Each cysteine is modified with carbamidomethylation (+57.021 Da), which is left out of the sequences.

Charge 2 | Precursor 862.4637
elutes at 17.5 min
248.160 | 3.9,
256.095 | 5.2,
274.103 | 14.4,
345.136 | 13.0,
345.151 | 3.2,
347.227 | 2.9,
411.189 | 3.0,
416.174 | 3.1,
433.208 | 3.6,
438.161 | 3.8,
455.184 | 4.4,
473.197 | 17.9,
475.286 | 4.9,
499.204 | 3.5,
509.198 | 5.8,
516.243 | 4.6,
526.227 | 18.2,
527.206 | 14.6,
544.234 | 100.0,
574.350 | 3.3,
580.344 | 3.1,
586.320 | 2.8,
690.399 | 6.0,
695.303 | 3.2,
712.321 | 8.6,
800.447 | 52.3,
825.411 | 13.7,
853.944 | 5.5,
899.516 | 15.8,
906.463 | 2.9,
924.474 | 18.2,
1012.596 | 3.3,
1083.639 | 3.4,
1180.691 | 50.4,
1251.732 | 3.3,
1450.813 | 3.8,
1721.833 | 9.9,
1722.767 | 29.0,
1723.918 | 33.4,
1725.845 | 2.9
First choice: DSAAQAPALVPEVQVTK (99%)
Calculated mass: 1722.9152 Da
Share of listed intensity explained: 85%
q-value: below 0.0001
Protein match: Efflux transporter, RND family, MFP subunit (Amuc_2041, B2UP80)
Precursor neutral mass: 1722.913 Da
Residues whose order the peaks leave open: D1-A3, P11-E12, T16-K17
Annotated peaks: 248.160 y2, 256.095 b3-H2O, 274.103 b3, 345.136 b4, 347.227 y3, 455.184 b5-H2O, 473.197 b5, 475.286 y4, 516.243 a6, 526.227 b6-H2O, 527.206 b6-NH3, 544.234 b6, 574.350 y5, 690.399 y13++, 695.303 b8-NH3, 712.321 b8, 800.447 y7, 825.411 b9, 853.944 parent-NH3++, 899.516 y8, 906.463 b10-H2O, 924.474 b10, 1012.596 y9, 1083.639 y10, 1180.691 y11, 1251.732 y12, 1450.813 y14, 1723.918 parent

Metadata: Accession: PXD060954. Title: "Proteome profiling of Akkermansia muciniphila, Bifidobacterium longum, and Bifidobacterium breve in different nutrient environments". Source organism: Akkermansia muciniphila ATCC BAA-835. The sample: strain: ATCC BAA-835; treatment: monoculture; medium: BHI base medium; material: cell pellet; time: 24 h. Proteins were proteolysed with trypsin. Acquisition was done on timsTOF Pro.